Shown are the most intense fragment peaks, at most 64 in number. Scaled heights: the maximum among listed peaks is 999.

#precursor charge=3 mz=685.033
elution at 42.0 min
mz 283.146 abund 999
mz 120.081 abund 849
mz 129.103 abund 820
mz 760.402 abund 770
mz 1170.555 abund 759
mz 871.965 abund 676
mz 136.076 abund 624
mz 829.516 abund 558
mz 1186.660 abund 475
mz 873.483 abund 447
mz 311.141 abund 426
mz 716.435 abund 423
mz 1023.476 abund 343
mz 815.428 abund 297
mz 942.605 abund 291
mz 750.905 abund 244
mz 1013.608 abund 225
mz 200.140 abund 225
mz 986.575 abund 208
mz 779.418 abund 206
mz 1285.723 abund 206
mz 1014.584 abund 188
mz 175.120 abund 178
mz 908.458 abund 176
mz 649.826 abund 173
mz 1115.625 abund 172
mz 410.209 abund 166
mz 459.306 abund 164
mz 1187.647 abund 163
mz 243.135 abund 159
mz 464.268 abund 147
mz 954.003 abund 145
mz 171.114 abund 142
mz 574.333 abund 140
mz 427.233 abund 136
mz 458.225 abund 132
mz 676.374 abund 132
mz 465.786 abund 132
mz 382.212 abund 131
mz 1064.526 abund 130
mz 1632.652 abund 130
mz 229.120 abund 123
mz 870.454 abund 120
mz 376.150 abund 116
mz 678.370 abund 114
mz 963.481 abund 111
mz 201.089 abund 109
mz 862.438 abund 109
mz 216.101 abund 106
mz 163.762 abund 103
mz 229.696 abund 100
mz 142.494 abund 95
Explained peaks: y(4) at 459.306, y(5) at 574.333, y(7) at 760.402, y(8) at 873.483, y(9) at 986.575, y(10) at 1115.625, y(11) at 1186.660, y(12) at 1285.723, y(14)^2+ at 750.905, y(15)^2+ at 815.428, y(16)^2+ at 871.965, b(2) at 311.141, b(17)^2+ at 954.003, y(1)-18 at 129.103, a(2) at 283.146, AE internal at 201.089, NT internal at 216.101, LE internal at 243.135, LENT internal at 458.225, imm F at 120.081, imm Y at 136.076
Rank 1: FYLENTVAEILGEDGRVK 99%
Mods: none; Elemental formula: C92H145N23O30; Theoretical neutral mass: 2052.0528 Da; Intensity explained: 57%; Bonds covered: 12 of 17; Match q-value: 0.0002; Species: Acididesulfobacillus acetoxydans; Neutral mass: 2052.077 Da; Residues whose order the peaks leave open: F1-Y2, N5-T6, G12-E13, G15-V17
Probably mixed in: LGANAILGVSLAAAK (2+, m/z 684.92): b(2) at 171.114, b(5) at 427.233, y(8) at 716.435, y(9) at 829.516, y(10) at 942.605

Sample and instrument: Species: Acididesulfobacillus acetoxydans. Recorded for this sample: strain: DSM 29876; material: cells; medium: anoxic basal medium with glycerol and yeast extract; time: mid-exponential phase; treatment: nitrate as electron acceptor (20 mM nitrate). Proteolytic enzyme: trypsin. Instrument: Orbitrap Exploris 480, HCD.